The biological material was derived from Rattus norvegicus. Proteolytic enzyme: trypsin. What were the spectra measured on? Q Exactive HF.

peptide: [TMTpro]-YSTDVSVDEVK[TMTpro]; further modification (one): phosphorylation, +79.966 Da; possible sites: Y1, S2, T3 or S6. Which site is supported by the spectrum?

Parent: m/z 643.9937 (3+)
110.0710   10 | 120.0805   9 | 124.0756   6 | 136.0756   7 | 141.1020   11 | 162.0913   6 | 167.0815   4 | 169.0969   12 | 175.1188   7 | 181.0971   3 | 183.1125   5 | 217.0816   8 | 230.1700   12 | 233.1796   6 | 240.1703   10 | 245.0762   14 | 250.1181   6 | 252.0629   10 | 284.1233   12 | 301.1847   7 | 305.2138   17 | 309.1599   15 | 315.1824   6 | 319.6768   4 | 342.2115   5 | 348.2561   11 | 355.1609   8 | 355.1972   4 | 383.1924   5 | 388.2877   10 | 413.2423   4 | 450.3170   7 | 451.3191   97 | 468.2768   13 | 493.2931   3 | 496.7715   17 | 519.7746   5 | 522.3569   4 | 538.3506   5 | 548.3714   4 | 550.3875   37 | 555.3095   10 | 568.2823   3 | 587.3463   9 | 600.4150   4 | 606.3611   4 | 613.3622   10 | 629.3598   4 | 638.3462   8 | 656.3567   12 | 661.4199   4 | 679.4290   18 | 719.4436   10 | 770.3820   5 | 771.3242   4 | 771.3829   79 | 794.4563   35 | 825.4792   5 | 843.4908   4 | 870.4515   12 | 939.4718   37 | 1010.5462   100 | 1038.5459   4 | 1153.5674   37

The ions b_3 at 656.3567, b_4 at 771.3829 and b_5 at 870.4515 fit S6 and not T3. There is a fit between b_3 at 656.3567, b_4 at 771.3829 and b_5 at 870.4515 and S6, and none between b_3 at 656.3567, b_4 at 771.3829 and b_5 at 870.4515 and S2. Evidence: b_1 at 468.2768, b_3 at 656.3567 and b_4 at 771.3829. Fits S6. Does not fit Y1. With the modification at S6, the peptide reads [TMTpro]-YSTDVS[Phospho]VDEVK[TMTpro].

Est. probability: 99%
Fragment annotation:
451.3191 → y_1
771.3829 → b_4
550.3875 → y_2
939.4718 → b_6-H3PO4
1153.5674 → b_8-H3PO4
794.4563 → y_4
679.4290 → y_3
305.2138 → tag ion
245.0762 → DE internal
468.2768 → b_1
656.3567 → b_3
870.4515 → b_5
555.3095 → b_2
638.3462 → b_3-H2O
217.0816 → TD internal
136.0756 → Y immonium
661.4199 → y_3-H2O
1038.5459 → b_7-H3PO4